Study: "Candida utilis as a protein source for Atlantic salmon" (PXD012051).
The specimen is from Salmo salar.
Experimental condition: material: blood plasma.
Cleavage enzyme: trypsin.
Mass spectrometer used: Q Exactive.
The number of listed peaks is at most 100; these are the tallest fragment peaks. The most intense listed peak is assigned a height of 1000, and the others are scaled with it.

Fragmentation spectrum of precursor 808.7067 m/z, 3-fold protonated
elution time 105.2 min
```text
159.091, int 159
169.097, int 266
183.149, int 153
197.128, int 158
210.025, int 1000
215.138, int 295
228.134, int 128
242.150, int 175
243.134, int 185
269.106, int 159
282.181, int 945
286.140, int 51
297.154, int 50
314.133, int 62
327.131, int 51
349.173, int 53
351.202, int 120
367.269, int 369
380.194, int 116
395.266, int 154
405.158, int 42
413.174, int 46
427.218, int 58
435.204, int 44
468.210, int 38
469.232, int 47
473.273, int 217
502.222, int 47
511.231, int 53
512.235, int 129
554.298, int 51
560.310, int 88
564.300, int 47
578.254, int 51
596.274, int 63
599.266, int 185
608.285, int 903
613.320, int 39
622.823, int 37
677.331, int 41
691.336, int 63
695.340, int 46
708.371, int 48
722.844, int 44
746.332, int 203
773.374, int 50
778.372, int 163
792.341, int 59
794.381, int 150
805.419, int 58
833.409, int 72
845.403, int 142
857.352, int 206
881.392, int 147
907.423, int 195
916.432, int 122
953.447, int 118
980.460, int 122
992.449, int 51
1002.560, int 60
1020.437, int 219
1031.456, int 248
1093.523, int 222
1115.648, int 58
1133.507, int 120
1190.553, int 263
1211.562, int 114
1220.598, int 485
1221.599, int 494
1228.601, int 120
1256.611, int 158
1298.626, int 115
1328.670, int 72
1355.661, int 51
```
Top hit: MHVTLC(+57.02)DYITPWESMSPTQK
Est. probability: 99%
Calculated monoisotopic mass: 2423.0960 Da | Precursor error: +0.9 ppm | Bonds covered: 11 of 19 | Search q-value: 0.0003 | Order not shown by the fragments: M1-H2, V3-T4, L5-D7, P11-W12, P17-K20
Fragment matches:
m/z 159.091: imm. W
m/z 228.134: y4-H2O 2+
m/z 269.106: b2
m/z 469.232: b4
m/z 473.273: y4
m/z 560.310: y5
m/z 564.300: b5-H2O
m/z 691.336: y6
m/z 778.372: y7
m/z 857.352: b7
m/z 907.423: y8
m/z 1020.437: b8
m/z 1133.507: b9
m/z 1190.553: y10
Another precursor seems to contribute: LPAIPSEISVPC(+57.02)FGK (2+), giving b3 282.181, y3 351.202, b4 395.266, y4 511.231, y5 608.285, y11 1220.598